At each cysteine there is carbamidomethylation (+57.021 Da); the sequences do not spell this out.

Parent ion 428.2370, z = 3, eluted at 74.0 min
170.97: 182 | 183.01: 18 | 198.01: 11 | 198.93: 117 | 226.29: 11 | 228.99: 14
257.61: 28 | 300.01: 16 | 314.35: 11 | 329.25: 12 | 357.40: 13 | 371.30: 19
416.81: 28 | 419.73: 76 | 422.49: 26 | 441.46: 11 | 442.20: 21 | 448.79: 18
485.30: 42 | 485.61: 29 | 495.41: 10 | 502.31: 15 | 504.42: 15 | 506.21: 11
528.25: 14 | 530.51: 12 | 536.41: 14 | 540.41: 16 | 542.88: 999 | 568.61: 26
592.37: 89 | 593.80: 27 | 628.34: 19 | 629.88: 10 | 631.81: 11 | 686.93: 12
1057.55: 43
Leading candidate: VVDVELNMHVK (confidence 0.99)
Theoretical neutral mass: 1281.6751 Da; Explained intensity: 74%; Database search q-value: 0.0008; Protein: Electron transfer flavoprotein, subunit beta (BamO, A0A975GRI1); Location: 10-20; Taxon: Desulfonema magnum; Residues the ladder does not order: V4-N7, M8-V10
Matched peaks:
- 257.61: y4++
- 485.30: y8++
- 542.88: y9++ +D
- 592.37: y10++ +V
- 198.93: b2 +VV
- 568.61: b10++
- 170.97: a2
- 422.49: precursor-H2O+++

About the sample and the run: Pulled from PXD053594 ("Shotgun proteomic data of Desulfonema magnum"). Biological source: Desulfonema magnum str. Montpellier. Sample conditions: material: cells; medium: benzoate; extract: whole-cell lysate, in-solution tryptic digest (shotgun). Digestion protease: trypsin. Spectrometer: Bruker Daltonics amaZon series. The fragment scans are low resolution (about ±0.5 m/z).